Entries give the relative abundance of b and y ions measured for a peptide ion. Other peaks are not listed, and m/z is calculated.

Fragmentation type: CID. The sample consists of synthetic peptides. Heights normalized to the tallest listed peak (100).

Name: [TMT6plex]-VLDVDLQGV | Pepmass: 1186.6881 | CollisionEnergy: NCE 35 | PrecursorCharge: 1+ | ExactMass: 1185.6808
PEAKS
[771.445,100] b5
[1012.588,89] b7
[884.529,48] b6
[557.350,42] b3
[1069.609,27] b8
[656.418,18] b4
[442.323,6] b2
[858.457,1] y8
//

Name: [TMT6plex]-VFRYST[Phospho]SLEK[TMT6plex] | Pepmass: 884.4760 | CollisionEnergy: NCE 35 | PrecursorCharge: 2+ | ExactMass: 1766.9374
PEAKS
[705.434,100] y4
[487.244,72] y6^2+
[696.842,50] b9^2+
[376.276,42] y1
[618.402,18] y3
[1392.676,18] b9
[632.408,17] b3
[505.318,15] y2
[720.360,14] y9^2+
[795.471,14] b4
[329.239,10] b1
[973.480,7] y6
[476.307,5] b2
[646.826,5] y8^2+
[1136.544,5] y7
[1263.634,5] b8
[568.776,3] y7^2+
[1063.517,3] b6
[441.755,2] b5^2+
[443.728,2] y5^2+
[1292.645,2] y8
[532.262,1] b6^2+
[1439.713,1] y9
//

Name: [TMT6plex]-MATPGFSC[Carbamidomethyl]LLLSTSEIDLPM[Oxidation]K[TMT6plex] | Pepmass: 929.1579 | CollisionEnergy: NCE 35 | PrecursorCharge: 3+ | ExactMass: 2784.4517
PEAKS
[620.364,100] y3
[848.475,31] y5
[796.444,30] y12^2+
[1420.753,25] b11
[733.448,20] y4
[376.276,18] y1
[533.295,18] b3
[961.559,16] y6
[1307.669,12] b10
[1090.602,10] y7
[834.438,9] b6
[1177.634,9] y8
[432.248,5] b2
[1194.585,5] b9
[1278.681,5] y9
[1507.785,5] b12
[687.370,4] b5
[1078.563,4] y17^2+
[683.360,3] y10^2+
[852.986,3] y13^2+
[976.518,3] y15^2+
[1050.052,3] y16^2+
[1081.501,3] b8
[1127.089,3] y18^2+
[361.211,2] b1
[523.311,2] y2
[545.804,2] y7^2+
[589.320,2] y8^2+
[921.470,2] b7
[1365.713,2] y10
[1608.833,2] b13
[367.228,1] y4^2+
[630.348,1] b4
[739.902,1] y11^2+
//

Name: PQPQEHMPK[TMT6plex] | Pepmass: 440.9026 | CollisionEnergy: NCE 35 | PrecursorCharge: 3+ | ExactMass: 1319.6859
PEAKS
[548.295,100] y7^2+
[473.328,33] y2
[359.169,20] b6^2+
[424.690,15] b7^2+
[226.119,14] b2
[717.331,5] b6
[237.168,4] y2^2+
[604.369,4] y3
[376.276,3] y1
[302.688,2] y3^2+
[371.218,1] y4^2+
//

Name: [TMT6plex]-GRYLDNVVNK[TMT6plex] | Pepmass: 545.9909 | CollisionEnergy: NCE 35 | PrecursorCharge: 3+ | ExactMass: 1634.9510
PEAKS
[417.737,100] b5^2+
[802.498,28] y5
[490.319,21] y2
[589.387,20] y3
[474.759,16] b6^2+
[524.293,8] b7^2+
[630.849,7] b9^2+
[573.827,6] b8^2+
[376.276,5] y1
[688.456,3] y4
[222.150,2] b2^2+
[360.224,2] b4^2+
[515.808,2] y7^2+
[834.467,2] b5
[303.682,1] b3^2+
[948.510,1] b6
[1030.609,1] y7
[1047.578,1] b7
//

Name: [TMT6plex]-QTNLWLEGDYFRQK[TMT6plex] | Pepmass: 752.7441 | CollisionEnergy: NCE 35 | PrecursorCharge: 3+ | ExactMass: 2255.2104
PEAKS
[485.787,100] y5^2+
[950.002,34] y13^2+
[571.811,29] y7^2+
[1286.658,24] b9
[686.403,22] b4
[1114.609,15] b7
[872.483,14] b5
[376.276,13] y1
[504.334,13] y2
[876.949,13] b12^2+
[692.875,10] y9^2+
[985.567,9] b6
[573.319,8] b3
[358.229,7] b1
[785.914,7] y10^2+
[636.333,6] y8^2+
[842.456,5] y11^2+
[940.978,5] b13^2+
[459.276,4] b2
[899.478,4] y12^2+
[970.567,4] y5
[1142.616,4] y7
[1271.658,4] y8
[330.721,3] y3^2+
[807.504,3] y4
[543.301,2] y6^2+
[660.435,2] y3
[1384.742,2] y9
[404.256,1] y4^2+
[1171.631,1] b8
//

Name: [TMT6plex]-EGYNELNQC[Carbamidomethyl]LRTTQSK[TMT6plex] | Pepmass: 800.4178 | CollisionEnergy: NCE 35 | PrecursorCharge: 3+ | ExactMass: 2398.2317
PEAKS
[1021.020,100] y15^2+
[789.435,52] y11^2+
[822.383,48] b5
[693.341,35] b4
[910.978,30] y13^2+
[732.893,26] y10^2+
[793.462,26] y5
[935.467,26] b6
[463.308,22] y2
[692.414,22] y4
[992.510,22] y14^2+
[359.213,17] b1
[376.276,17] y1
[579.298,17] b3
[591.366,17] y3
[853.956,17] y12^2+
[1012.489,17] b15^2+
[1049.510,17] b7
[675.872,13] y9^2+
[968.973,13] b14^2+
[416.234,9] b2
[531.827,9] y7^2+
[611.842,9] y8^2+
[904.944,9] b13^2+
[1177.569,9] b8
[475.285,4] y6^2+
//

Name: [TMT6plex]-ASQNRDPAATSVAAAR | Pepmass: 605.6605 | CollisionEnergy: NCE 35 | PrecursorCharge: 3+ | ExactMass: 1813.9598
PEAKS
[451.238,100] b6^2+
[914.505,56] y10
[749.894,22] b13^2+
[785.413,20] b14^2+
[820.931,16] b15^2+
[393.725,11] b5^2+
[714.376,11] b12^2+
[675.378,9] y7
[664.841,8] b11^2+
[746.416,8] y8
[574.331,7] y6
[388.230,6] y4
[535.283,5] b8^2+
[570.802,5] b9^2+
[757.887,5] y15^2+
[487.299,3] y5
[516.298,3] b3
[630.341,3] b4
[1029.532,3] y11
[301.207,2] b1
[457.756,2] y10^2+
[650.342,2] y13^2+
[786.442,2] b5
[817.453,2] y9
[175.119,1] y1
[621.325,1] b10^2+
[901.469,1] b6
//

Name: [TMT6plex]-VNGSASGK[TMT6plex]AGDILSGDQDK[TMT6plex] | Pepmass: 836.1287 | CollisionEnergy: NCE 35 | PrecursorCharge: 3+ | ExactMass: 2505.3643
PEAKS
[701.888,100] b11^2+
[1066.055,42] b18^2+
[944.512,40] b16^2+
[1104.610,27] y8
[814.972,25] b13^2+
[376.276,22] y1
[619.361,21] y3
[758.430,18] b12^2+
[615.864,17] b9^2+
[1089.574,15] y18^2+
[878.442,13] y6
[791.410,9] y5
[991.526,8] y7
[580.345,7] b8^2+
[1032.552,6] y17^2+
[329.239,5] b1
[658.372,4] b5
[745.404,4] b6
[858.488,4] b14^2+
[960.526,4] y15^2+
[587.335,3] b4
[644.375,3] b10^2+
[925.007,3] y14^2+
[1004.042,3] y16^2+
[1008.542,3] b17^2+
[1276.658,3] y10
[443.282,2] b2
[491.303,2] y2
[734.388,2] y4
[802.426,2] b7
[881.491,2] y13^2+
[886.999,2] b15^2+
[1159.684,2] b8
[1219.637,2] y9
[1347.695,2] y11
[1402.769,2] b11
[500.303,1] b3
[852.980,1] y12^2+
[1230.721,1] b9
[1515.853,1] b12
//

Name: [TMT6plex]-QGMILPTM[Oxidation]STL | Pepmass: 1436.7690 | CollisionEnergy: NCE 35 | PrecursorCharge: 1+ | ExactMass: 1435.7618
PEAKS
[772.459,100] b5
[659.375,40] b4
[546.291,19] b3
[1305.674,17] b10
[970.559,10] b7
[665.317,9] y6
[1204.627,8] b9
[1117.595,7] b8
[778.401,5] y7
[415.250,4] b2
[1079.547,3] y10
[869.512,2] b6
//

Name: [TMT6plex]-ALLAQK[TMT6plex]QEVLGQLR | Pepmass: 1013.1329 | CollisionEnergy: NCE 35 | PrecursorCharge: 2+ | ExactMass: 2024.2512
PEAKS
[1498.890,100] y11
[869.535,86] b12^2+
[685.436,78] y6
[863.033,74] y13^2+
[1340.830,70] b8
[814.478,69] y7
[926.077,69] b13^2+
[414.291,64] b2
[527.375,63] b3
[1299.795,63] y9
[720.453,56] b9^2+
[942.537,55] y8
[650.401,54] y9^2+
[776.995,50] b10^2+
[1611.974,48] y12
[1427.853,47] y10
[1552.983,46] b10
[670.919,45] b8^2+
[1439.899,44] b9
[1211.788,42] b7
[473.283,41] y4
[1083.729,41] b6
[749.949,39] y11^2+
[598.413,38] b4
[586.367,36] y5
[806.491,34] y12^2+
[726.471,33] b5
[1851.147,33] b13
[1725.058,27] y13
[301.207,26] b1
[805.506,20] b11^2+
[1738.063,17] b12
[714.430,12] y10^2+
[606.397,11] b7^2+
[1610.004,7] b11
[416.262,5] y3
[471.772,4] y8^2+
[288.203,1] y2
//